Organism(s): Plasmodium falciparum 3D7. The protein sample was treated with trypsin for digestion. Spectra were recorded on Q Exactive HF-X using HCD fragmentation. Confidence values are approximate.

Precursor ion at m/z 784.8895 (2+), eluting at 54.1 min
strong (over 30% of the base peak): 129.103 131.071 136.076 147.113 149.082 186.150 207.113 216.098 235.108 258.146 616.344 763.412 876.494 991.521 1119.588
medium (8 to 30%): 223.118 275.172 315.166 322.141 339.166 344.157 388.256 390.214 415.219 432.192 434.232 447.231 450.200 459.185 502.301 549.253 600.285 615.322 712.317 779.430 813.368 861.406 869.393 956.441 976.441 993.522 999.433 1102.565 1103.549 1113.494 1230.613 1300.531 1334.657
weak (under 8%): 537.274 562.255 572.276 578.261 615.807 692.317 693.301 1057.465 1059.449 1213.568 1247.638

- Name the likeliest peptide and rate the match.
  YASQQDIFNNLQK
Posterior probability: 0.99
Next best: n/a

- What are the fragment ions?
  129.103: y1-18
136.076: Imm-Y
147.113: y1
207.113: a2
216.098: internal SQ
235.108: b2
258.146: y2-17
275.172: y2
322.141: b3
344.157: internal SQQ
388.256: y3
432.192: b4-18
450.200: b4
459.185: internal SQQD
502.301: y4
578.261: b5
615.322: y10-18(2+)
615.807: y10-17(2+)
616.344: y5
763.412: y6
876.494: y7
991.521: y8
1102.565: y9-17
1119.588: y9
1230.613: y10-17
1247.638: y10

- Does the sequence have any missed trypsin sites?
  Count: 0.

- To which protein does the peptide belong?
  CST complex subunit STN1 (PF3D7_1132300, Q8II42), residues 231 to 243.

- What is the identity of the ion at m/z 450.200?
  m/z 450.200 is b4: the first 4 residues (YASQ), charge 1+.